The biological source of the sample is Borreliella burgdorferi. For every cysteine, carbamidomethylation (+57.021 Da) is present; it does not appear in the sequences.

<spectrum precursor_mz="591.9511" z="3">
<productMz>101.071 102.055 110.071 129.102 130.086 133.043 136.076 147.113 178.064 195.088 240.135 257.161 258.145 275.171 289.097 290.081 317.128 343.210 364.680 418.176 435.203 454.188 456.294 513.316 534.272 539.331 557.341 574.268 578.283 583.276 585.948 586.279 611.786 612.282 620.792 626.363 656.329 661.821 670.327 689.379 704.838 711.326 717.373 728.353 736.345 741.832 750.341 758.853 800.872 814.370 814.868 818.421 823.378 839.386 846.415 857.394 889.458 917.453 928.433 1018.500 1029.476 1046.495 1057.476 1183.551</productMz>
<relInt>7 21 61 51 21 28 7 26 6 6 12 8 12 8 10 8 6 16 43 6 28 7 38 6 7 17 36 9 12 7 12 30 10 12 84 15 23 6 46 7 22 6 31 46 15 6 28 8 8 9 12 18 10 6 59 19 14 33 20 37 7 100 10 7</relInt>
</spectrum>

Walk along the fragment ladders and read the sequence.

The precursor ion (m/z 591.9511, charge 3+) has a neutral mass of 1772.831 Da.

y ions: C-terminus first, starting mass water plus a proton (19.018):
y1 147.113: +128.095 = K
y2 275.171: +128.058 = Q
y3 435.203: +160.032 = C(+57.02)
y4 534.272: +99.069 = V
y6 728.353: +194.081 = possibly G + H (order not shown)
y7 857.394: +129.041 = E
y8 928.433: +71.039 = A
y9 1057.476: +129.043 = E
Taking the last y ion from MH+ leaves 716.36 = a stretch that the mass alone does not identify

Here is the b series, read from the N-terminus and starting from a proton (1.007):
b 343.210: +342.203 = a stretch that the mass alone does not identify
b 456.294: +113.084 = L/I
b 557.341: +101.047 = T
b 717.373: +160.032 = C(+57.02)
b 846.415: +129.042 = E
b 917.453: +71.038 = A
b 1046.495: +129.042 = E
b 1183.551: +137.056 = H

Joining the ladders at b 1183.551 and y 534.272: 57.02 = G

Result: [gap 342.203]LTCEAEHGVCQK, incomplete where a mass is shown. Each L may be isoleucine.

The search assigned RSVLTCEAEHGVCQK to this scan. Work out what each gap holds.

RSV weighs 342.202, for the gap of 342.203.
Peptide mass: 1772.830 Da (calculated).

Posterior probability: 0.99
Peak labels:
- 101.071: Q immonium
- 102.055: E immonium
- 110.071: H immonium
- 129.102: y1-H2O
- 130.086: y1-NH3
- 133.043: C(cam) immonium
- 147.113: y1
- 195.088: internal HG
- 257.161: y2-H2O
- 258.145: y2-NH3
- 275.171: y2
- 289.097: internal CQ
- 290.081: internal CE
- 317.128: internal GVC
- 343.210: b3
- 364.680: y6²⁺
- 418.176: y3-NH3
- 435.203: y3
- 454.188: internal HGVC
- 456.294: b4
- 534.272: y4
- 539.331: b5-H2O
- 557.341: b5
- 574.268: y5-NH3
- 583.276: b10-H2O²⁺
- 585.948: parent-H2O³⁺
- 586.279: parent-NH3³⁺
- 611.786: b11-H2O²⁺
- 612.282: b11-NH3²⁺
- 620.792: b11²⁺
- 670.327: b12²⁺
- 689.379: a6
- 711.326: y6-NH3
- 717.373: b6
- 728.353: y6
- 741.832: b13-NH3²⁺
- 750.341: b13²⁺
- 814.370: b14²⁺
- 814.868: b14²⁺ 13C
- 818.421: a7
- 839.386: y7-H2O
- 846.415: b7
- 857.394: y7
- 889.458: a8
- 917.453: b8
- 928.433: y8
- 1018.500: a9
- 1029.476: b9-NH3
- 1046.495: b9
- 1057.476: y9
- 1183.551: b10